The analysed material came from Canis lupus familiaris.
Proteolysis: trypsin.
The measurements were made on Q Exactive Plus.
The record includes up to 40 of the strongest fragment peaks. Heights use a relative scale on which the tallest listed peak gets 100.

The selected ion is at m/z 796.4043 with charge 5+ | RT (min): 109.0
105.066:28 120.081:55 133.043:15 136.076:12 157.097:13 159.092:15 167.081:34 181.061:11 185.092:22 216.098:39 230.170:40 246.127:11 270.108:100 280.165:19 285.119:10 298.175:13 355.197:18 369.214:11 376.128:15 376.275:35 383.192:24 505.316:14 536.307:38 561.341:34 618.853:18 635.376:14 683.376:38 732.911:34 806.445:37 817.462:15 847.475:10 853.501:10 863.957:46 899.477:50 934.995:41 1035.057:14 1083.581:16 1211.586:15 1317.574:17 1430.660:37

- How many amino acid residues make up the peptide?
  It has 31 residues.

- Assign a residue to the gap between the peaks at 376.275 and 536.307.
  Difference 160.032, in line with cysteine (C) with carbamidomethylation (residue mass 160.031).

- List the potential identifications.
  - SQC[Carbamidomethyl]LAEVERDELPGDLPSLAADFVEDK[TMT6plex]EVC[Carbamidomethyl]K[TMT6plex] (confidence 0.99)

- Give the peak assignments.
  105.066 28 unknown
120.081 55 immonium F
133.043 15 immonium C(cam)
136.076 12 unknown
157.097 13 internal-PS-CO
159.092 15 unknown
167.081 34 internal-PS-H2O
181.061 11 unknown
185.092 22 internal-PS
216.098 39 b2
230.170 40 cleaved tag
246.127 11 unknown
270.108 100 internal-PGD
280.165 19 internal-LPS-H2O
285.119 10 unknown
298.175 13 internal-LPS
355.197 18 unknown
369.214 11 internal-PSLA
376.128 15 b3
376.275 35 y1
383.192 24 internal-LPGD
505.316 14 unknown
536.307 38 y2
561.341 34 y5++
618.853 18 y6++
635.376 14 y3
683.376 38 y7++
732.911 34 y8++
806.445 37 y9++
817.462 15 unknown
847.475 10 unknown
853.501 10 unknown
863.957 46 y10++
899.477 50 y11++
934.995 41 y12++
1035.057 14 y14++
1083.581 16 y15++
1211.586 15 unknown
1317.574 17 b11
1430.660 37 b12

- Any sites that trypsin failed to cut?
  2 found, after R9 and K27.

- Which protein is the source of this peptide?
  Albumin (ALB, P49822), residues 311 to 341.